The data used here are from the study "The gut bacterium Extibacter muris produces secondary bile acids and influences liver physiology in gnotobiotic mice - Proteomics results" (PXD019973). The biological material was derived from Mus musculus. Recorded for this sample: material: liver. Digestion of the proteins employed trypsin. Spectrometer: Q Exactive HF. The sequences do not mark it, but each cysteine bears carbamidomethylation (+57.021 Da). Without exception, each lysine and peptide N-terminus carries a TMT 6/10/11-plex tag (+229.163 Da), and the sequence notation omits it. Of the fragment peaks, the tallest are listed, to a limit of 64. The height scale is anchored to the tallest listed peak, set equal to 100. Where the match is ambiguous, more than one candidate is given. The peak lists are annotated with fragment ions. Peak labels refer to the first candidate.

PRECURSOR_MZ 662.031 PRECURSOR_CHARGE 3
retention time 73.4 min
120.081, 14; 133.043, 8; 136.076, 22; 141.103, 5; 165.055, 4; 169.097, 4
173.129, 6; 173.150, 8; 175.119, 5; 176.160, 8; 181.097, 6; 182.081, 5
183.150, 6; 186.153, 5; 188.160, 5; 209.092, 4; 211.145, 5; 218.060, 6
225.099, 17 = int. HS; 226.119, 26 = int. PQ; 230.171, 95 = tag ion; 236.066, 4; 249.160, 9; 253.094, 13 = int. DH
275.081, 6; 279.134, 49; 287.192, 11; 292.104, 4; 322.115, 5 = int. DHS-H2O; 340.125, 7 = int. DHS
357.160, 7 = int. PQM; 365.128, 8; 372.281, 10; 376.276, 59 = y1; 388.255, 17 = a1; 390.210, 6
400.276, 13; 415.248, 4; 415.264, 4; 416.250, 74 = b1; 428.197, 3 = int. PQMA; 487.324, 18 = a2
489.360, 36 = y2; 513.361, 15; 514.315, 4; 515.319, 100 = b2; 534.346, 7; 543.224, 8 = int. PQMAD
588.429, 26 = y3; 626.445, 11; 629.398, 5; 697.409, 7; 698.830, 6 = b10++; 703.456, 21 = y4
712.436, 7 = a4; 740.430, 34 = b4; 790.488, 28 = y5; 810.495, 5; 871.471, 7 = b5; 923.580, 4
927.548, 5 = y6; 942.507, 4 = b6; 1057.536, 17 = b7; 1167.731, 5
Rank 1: WVPQMADHSDVLK - secure, 99%
Protein match: Hydroxymethylglutaryl-CoA lyase, mitochondrial (Hmgcl, P38060)
Residues: 81-93
Observed mass: 1983.071 Da
Order taken from the database: P3-Q4